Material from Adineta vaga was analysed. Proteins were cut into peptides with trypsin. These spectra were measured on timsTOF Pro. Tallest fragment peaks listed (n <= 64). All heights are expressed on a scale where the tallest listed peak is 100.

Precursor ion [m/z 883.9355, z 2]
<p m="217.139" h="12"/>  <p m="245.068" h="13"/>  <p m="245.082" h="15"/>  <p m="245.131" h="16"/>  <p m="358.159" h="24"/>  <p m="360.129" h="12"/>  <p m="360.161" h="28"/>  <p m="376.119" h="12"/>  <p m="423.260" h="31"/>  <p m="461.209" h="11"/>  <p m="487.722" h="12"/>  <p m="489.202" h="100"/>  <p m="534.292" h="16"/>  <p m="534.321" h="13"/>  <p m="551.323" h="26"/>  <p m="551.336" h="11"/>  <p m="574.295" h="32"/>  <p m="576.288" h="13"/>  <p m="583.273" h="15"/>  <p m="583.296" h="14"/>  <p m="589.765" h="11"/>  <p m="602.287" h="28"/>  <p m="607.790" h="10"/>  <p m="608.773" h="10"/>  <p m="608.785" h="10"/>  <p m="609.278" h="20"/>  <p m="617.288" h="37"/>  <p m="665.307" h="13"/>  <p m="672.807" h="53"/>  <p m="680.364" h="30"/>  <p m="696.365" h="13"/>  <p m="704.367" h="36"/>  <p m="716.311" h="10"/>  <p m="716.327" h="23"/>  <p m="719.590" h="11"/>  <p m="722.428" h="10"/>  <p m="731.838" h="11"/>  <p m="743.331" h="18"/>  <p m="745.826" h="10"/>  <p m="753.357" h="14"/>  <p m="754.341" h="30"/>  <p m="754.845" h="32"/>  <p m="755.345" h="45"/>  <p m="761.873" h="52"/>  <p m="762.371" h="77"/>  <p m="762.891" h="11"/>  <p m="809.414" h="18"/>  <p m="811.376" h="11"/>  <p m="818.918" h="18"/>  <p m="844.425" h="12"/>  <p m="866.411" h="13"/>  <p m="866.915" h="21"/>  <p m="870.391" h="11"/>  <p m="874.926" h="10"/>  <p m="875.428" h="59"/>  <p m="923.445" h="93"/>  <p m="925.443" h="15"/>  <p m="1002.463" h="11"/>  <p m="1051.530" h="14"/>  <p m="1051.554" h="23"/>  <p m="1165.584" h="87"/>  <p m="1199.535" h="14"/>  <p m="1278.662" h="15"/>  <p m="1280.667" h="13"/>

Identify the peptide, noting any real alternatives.
MLN(deam)EINKNEEQYIK (almost certain)

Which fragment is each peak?
423.260 [y3] | 551.323 [y4] | 680.364 [y5] | 809.414 [y6] | 923.445 [y7] | 1051.530 [y8] | 1165.584 [y9] | 583.296 [y9^2] | 1278.662 [y10] | 704.367 [y11^2] | 761.873 [y12^2] | 245.131 [b2] | 360.161 [b3] | 489.202 [b4] | 602.287 [b5] | 716.327 [b6] | 844.425 [b7] | 608.785 [b10^2] | 672.807 [b11^2] | 754.341 [b12^2] | 534.292 [y4-NH3] | 574.295 [y9-H2O^2] | 753.357 [y12-NH3^2] | 1199.535 [b10-NH3] | 745.826 [b12-NH3^2] | 217.139 [a2] | 461.209 [a4] | 874.926 [p-H2O^2] | 875.428 [p-NH3^2] | 358.159 [internal LN(deam)E] | 754.845 [b12^2 M+1] | 755.345 [b12^2 M+2] | 762.371 [y12^2 M+1]

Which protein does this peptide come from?
Extended synaptotagmin-2 (EDS130_LOCUS17212, A0A814KAI2, Adineta ricciae), residues 108 to 121.